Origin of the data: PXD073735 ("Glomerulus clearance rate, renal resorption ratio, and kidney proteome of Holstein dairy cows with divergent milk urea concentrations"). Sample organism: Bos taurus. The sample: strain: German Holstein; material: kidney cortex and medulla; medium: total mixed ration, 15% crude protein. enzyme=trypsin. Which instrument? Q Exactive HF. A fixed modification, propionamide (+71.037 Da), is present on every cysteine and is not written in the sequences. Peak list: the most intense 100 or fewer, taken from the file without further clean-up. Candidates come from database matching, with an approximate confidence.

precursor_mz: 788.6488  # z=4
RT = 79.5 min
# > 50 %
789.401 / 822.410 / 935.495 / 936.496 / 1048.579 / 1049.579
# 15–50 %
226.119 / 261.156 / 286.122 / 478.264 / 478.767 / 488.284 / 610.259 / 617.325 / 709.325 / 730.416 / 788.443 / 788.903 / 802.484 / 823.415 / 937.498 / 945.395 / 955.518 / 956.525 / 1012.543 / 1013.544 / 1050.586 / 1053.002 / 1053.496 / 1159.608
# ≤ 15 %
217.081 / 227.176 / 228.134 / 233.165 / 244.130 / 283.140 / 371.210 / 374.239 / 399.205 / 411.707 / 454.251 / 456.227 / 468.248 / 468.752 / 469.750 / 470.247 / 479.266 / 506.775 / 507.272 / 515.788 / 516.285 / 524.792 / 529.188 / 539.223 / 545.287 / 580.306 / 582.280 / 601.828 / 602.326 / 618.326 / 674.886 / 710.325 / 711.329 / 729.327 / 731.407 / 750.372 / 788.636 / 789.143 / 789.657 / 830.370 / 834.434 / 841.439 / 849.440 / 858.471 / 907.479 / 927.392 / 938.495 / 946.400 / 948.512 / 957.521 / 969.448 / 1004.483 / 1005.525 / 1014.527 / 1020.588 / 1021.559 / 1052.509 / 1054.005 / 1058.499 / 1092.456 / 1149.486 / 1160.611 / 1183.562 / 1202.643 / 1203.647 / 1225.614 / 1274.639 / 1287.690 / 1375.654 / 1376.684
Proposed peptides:
1. TGGGEHAVLLLPGMLGSGETDFGPQIENLNK [0.99]
Formula: C137H219N37O46S | Calculated monoisotopic mass: 3150.5656 Da | Bond coverage: 17 of 30 | Taxon: Bos taurus
Fragment annotation: y2 at 261.156; y3 at 374.239; y4 at 488.284; y5 at 617.325; y6 at 730.416; y7 at 858.471; y8 at 955.518; y8++ at 478.264; y9 at 1012.543; y9++ at 506.775; y10 at 1159.608; y10++ at 580.306; y11 at 1274.639; y20++ at 1052.509; b6 at 539.223; b7 at 610.259; b8 at 709.325; b9 at 822.410; b9++ at 411.707; b10 at 935.495; b10++ at 468.248; b11 at 1048.579; b11++ at 524.792; b13 at 1202.643; b13++ at 601.828; y2-NH3 at 244.130; y7-NH3 at 841.439; y8-NH3++ at 469.750; b11-H2O++ at 515.788; a11 at 1020.588; int TD at 217.081; int PQ at 226.119; int LL at 227.176; int NL at 228.134; int GPQ at 283.140; int PGM at 286.122; int LPGM at 399.205; int PGMLG at 456.227; b10++ isotope at 468.752; y8-NH3++ isotope at 470.247; y8++ isotope at 478.767; y8++ 2nd isotope at 479.266; y9++ isotope at 507.272; b11-H2O++ isotope at 516.285; b13++ isotope at 602.326; y5 isotope at 618.326; b8 isotope at 710.325; b8 2nd isotope at 711.329; b9 isotope at 823.415; b10 isotope at 936.496; b10 2nd isotope at 937.498; b10 3rd isotope at 938.495; y8 isotope at 956.525; y8 2nd isotope at 957.521; y9 isotope at 1013.544; b11 isotope at 1049.579; b11 2nd isotope at 1050.586; y20++ isotope at 1053.002; y20++ 2nd isotope at 1053.496; y20++ 3rd isotope at 1054.005; y10 isotope at 1160.611; b13 isotope at 1203.647